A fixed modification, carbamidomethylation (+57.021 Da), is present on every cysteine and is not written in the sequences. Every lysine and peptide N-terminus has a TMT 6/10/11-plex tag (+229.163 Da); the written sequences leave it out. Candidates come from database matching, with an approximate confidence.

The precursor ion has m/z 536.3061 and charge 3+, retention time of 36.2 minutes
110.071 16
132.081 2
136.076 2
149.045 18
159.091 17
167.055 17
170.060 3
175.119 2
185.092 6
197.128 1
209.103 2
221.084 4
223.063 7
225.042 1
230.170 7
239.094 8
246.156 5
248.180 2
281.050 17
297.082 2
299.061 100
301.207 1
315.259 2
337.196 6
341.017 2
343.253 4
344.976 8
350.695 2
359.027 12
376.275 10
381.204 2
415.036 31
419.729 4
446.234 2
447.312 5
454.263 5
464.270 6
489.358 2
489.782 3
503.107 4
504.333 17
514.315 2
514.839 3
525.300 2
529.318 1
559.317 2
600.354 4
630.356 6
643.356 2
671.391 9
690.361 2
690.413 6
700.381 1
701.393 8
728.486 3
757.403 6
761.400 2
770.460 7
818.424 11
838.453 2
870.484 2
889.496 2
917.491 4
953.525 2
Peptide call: AYPEAGVWGAK - firm, 99%
Molecular formula: C70[13C]8H117N15[15N]2O19
Calculated monoisotopic mass: 1605.8921 Da
Backbone bonds with an ion: 9 of 10
Stretches of unproven order: P3-E4
Labelled peaks: 376.275 [y1]; 447.312 [y2]; 504.333 [y3]; 690.413 [y4]; 301.207 [b1]; 464.270 [b2]; 690.361 [b4]; 761.400 [b5]; 818.424 [b6]; 917.491 [b7]; 337.196 [y4-17(2+)]; 889.496 [a7]; 136.076 [immonium Y]; 159.091 [immonium W]; 230.170 [intact tag]

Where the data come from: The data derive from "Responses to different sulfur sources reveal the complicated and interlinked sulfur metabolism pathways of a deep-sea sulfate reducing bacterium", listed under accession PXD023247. The sample analysed here came from Oceanidesulfovibrio marinus. Sample conditions: run type: fraction series; strain: CS1; material: cells. Digestion protease: trypsin. Spectra from Q Exactive Plus, fragmentation method HCD.